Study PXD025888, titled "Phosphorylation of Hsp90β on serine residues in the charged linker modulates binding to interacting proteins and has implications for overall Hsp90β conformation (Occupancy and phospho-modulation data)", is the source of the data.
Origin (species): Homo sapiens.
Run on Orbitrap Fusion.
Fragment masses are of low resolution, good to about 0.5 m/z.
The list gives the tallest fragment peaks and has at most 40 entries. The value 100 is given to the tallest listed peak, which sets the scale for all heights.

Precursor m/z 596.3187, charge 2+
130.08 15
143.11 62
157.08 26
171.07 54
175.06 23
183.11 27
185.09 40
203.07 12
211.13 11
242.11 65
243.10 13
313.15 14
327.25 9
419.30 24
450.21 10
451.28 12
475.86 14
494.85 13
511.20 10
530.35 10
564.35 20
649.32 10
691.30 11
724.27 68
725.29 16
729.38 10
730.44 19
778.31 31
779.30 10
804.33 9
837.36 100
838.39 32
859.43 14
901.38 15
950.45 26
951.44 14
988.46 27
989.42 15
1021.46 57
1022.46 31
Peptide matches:
* AVAILC(+57.02)NHQR(+10.01) (confidence 99%)
Monoisotopic mass: 1190.6218 Da; Organism: Homo sapiens; Observed mass: 1190.623 Da
Peak annotations:
m/z 185.09: y1
m/z 313.15: y2
m/z 450.21: y3
m/z 564.35: y4
m/z 724.27: y5
m/z 837.36: y6
m/z 419.30: y6^2
m/z 950.45: y7
m/z 475.86: y7^2
m/z 1021.46: y8
m/z 511.20: y8^2
m/z 171.07: b2
m/z 242.11: b3
m/z 143.11: a2
m/z 327.25: a4
m/z 838.39: y6 isotope
m/z 951.44: y7 isotope
m/z 1022.46: y8 isotope